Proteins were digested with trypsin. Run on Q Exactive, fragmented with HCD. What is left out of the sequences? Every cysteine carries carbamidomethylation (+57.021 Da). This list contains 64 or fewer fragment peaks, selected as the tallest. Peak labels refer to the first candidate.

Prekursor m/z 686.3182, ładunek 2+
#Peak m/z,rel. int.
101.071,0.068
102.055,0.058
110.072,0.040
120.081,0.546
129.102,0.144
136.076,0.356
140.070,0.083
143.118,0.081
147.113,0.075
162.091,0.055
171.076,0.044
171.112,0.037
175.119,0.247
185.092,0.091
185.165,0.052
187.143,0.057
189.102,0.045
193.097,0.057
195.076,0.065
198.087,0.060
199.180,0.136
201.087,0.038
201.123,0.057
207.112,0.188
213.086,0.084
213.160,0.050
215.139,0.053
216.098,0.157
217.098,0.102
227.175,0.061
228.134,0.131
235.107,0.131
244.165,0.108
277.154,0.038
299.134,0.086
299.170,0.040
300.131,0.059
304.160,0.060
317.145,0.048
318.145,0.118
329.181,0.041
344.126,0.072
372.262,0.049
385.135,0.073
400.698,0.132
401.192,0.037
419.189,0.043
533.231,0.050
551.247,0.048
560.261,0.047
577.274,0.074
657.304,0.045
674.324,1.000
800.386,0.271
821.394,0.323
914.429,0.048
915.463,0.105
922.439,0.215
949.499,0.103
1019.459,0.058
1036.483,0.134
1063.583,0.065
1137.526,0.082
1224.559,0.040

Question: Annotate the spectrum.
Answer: {"y5": 674.324, "imm. F": 120.081, "y6": 821.394, "y1": 175.119, "y7": 922.439, "a2": 207.112, "int(TN)": 216.098, "y8": 1036.483, "b2": 235.107, "b3-H2O": 318.145, "b2-H2O": 217.098, "int(PS)": 185.092, "int(TNT-H2O)": 299.134, "y9": 1137.526, "y4": 577.274, "y2": 304.160, "int(TN-H2O)": 198.087, "imm. E": 102.055, "y8-NH3": 1019.459, "b5-H2O": 533.231, "int(TNT)": 317.145, "b5": 551.247, "y9-H2O++": 560.261, "y5-NH3": 657.304, "y10": 1224.559}

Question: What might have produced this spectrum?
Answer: FSTNTFPSWER
How sure: 99%
Other possibilities: none found

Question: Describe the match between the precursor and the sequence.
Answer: The m/z calculates to 686.3200, so the error is -2.7 ppm.

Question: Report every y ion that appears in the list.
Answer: y1, y2, y4, y5, y6, y7, y8, y9 and y10.

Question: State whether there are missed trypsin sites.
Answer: Zero missed sites.